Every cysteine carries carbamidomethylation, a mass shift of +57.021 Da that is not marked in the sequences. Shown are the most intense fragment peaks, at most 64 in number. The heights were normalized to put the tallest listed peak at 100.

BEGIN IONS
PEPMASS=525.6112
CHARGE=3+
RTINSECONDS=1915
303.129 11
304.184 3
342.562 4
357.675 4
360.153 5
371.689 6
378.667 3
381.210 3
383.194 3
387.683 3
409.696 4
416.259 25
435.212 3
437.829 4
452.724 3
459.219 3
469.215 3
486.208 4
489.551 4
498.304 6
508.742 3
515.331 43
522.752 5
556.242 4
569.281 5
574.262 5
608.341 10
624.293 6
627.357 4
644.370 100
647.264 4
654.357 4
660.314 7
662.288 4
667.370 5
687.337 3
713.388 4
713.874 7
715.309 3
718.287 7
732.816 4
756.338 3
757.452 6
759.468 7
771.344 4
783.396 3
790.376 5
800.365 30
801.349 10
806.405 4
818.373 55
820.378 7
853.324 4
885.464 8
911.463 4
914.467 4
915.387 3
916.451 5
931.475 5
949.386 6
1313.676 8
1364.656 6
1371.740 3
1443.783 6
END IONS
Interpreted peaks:
- b3, 360.153
- b7²⁺, 409.696
- y4, 416.259
- KDNT internal, 459.219
- y5-NH3, 498.304
- y5, 515.331
- y11²⁺, 608.341
- y6-NH3, 627.357
- y6, 644.370
- y13-H2O²⁺, 713.388
- y13-NH3²⁺, 713.874
- y7, 757.452
- a7, 790.376
- b7-H2O, 800.365
- b7-NH3, 801.349
- b7, 818.373
- y12-NH3, 1313.676
- y13, 1443.783
Best candidate: MLDKDNTIEVLGAR (confidence 0.90)
Modifications: none
Chemical formula: C66H115N19O23S
Mass error: -1.0 ppm
Explained intensity: 61%
Cleavages seen: 6 of 13
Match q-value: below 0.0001
From protein: UvrABC system protein A (SAMN05444388_11426, A0A1M5UK94)
Species: Flavobacterium johnsoniae
Residues whose order the peaks leave open: L2-D3, K4-T7, L11-R14

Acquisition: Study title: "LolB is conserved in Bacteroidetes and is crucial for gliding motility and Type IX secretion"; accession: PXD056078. This sample is of Flavobacterium johnsoniae origin. The protease used was trypsin. MS/MS acquired on timsTOF Pro.